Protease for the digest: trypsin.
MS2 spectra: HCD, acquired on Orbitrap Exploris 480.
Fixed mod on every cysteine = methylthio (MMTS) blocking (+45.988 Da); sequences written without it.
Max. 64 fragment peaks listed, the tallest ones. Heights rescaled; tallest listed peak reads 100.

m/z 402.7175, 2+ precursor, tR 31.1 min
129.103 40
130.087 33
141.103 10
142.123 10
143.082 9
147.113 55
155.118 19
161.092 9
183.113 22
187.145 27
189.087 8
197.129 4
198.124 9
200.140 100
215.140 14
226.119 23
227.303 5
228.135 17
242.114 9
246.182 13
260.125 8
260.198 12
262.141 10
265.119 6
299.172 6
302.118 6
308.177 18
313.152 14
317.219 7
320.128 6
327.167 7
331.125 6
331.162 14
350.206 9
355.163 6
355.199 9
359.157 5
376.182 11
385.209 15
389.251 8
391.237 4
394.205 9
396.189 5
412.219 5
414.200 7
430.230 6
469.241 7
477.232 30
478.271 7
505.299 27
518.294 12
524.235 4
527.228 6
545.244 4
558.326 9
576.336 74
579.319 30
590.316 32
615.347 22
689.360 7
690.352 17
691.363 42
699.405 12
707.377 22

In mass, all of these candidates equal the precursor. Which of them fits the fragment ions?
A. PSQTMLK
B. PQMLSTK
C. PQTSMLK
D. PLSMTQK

It's C: PQTSMLK.

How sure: 99%
Fragment ions:
129.103  y1-18
130.087  y1-17
147.113  y1
198.124  a2
226.119  b2
260.198  y2
299.172  a3
302.118  internal TSM-18
320.128  internal TSM
327.167  b3
391.237  y3
394.205  p-17^2+
396.189  b4-18
414.200  b4
478.271  y4
527.228  b5-18
545.244  b5
579.319  y5
689.360  y6-18
690.352  y6-17
707.377  y6